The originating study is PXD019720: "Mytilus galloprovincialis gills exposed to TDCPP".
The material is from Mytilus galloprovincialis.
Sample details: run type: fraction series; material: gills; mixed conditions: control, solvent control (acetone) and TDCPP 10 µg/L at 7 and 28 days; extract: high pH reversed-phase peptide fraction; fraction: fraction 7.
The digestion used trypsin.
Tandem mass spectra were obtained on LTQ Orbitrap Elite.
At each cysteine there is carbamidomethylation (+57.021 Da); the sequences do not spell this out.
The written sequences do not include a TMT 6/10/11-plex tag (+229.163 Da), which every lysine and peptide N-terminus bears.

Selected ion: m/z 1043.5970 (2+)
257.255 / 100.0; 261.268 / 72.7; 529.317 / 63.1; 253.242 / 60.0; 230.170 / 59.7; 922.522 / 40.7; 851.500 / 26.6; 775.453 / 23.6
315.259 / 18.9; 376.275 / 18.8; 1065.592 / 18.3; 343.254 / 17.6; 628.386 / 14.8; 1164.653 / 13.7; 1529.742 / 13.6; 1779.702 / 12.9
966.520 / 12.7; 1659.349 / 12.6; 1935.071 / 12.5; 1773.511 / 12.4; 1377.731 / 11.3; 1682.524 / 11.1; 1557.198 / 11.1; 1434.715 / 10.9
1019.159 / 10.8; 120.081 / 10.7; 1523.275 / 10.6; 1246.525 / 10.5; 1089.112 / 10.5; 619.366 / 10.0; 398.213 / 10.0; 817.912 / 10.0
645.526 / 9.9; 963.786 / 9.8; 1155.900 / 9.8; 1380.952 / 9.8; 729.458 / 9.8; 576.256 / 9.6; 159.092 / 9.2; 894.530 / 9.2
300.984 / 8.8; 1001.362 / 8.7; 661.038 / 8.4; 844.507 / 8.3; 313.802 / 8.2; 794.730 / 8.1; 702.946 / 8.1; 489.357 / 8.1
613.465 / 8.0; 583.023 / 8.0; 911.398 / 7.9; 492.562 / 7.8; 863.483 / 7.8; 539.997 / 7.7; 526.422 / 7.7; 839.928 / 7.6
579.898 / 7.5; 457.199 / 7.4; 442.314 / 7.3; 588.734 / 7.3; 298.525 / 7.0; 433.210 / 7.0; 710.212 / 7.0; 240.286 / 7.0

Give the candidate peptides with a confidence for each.
IADVFFVVDTSSSLK (99%)

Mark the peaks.
imm F 120.081
intact tag 230.170
a1 315.259
b1 343.254
y1 376.275
internal ADVF 433.210
y2 489.357
b3 529.317
b4 628.386
b5 775.453
y6 851.500
a6 894.530
b6 922.522
y7 966.520
y8 1065.592
y9 1164.653

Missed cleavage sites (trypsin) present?
None present.

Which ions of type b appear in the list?
b1, b3, b4, b5 and b6.

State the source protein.
VWFA domain-containing protein (MGAL_10B053114, A0A8B6EJF4), residues 19 to 33; it is shared, with other genes numbering 1.